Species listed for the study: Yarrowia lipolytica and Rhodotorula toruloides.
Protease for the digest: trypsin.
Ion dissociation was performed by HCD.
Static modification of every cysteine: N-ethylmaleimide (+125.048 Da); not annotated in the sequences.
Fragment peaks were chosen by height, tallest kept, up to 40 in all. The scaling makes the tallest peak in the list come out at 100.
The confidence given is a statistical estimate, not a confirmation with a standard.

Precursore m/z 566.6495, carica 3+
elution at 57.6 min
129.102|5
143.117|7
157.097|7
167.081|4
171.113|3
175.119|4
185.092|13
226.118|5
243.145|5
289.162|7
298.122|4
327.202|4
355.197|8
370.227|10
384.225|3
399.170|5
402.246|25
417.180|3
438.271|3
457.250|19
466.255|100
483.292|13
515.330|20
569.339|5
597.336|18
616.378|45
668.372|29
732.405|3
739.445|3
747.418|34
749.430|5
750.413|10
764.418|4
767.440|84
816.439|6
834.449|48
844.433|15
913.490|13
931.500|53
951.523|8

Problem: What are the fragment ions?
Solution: 129.102 is internal GV-CO, 143.117 is a2+, 157.097 is internal GV, 167.081 is internal PS-H2O, 171.113 is b2+, 175.119 is y1+, 185.092 is internal PS, 243.145 is internal NK, 289.162 is y2+, 327.202 is internal KPT, 355.197 is internal PTGV, 384.225 is b8++, 402.246 is y3+, 417.180 is internal PSMT, 457.250 is y8-H2O++, 466.255 is y8++, 515.330 is y4+, 616.378 is y5+, 668.372 is b7+, 739.445 is a8+, 747.418 is y6+, 749.430 is b8-H2O+, 750.413 is b8-NH3+, 764.418 is y14++, 767.440 is b8+, 816.439 is y7-H2O+, 834.449 is y7+, 913.490 is y8-H2O+, 931.500 is y8+, 951.523 is b10+

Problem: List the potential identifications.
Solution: GLNKPTGVPSMTLLNR (prob. 99%)

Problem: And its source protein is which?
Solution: tRNA pseudouridine(55) synthase (Rt10032_c07g3163, A0A511KGU9, Rhodotorula toruloides), residues 14 to 29; the same sequence is also encoded elsewhere (other genes: 2).

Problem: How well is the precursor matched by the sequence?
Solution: The deviation from the calculated m/z of 566.6504 is -1.6 ppm.

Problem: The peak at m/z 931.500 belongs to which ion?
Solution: m/z 931.500 represents y8+, namely the last 8 residues (PSMTLLNR), charge 1+.

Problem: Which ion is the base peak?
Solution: Peak m/z 466.255 -> y8++: the last 8 residues (PSMTLLNR), charge 2+.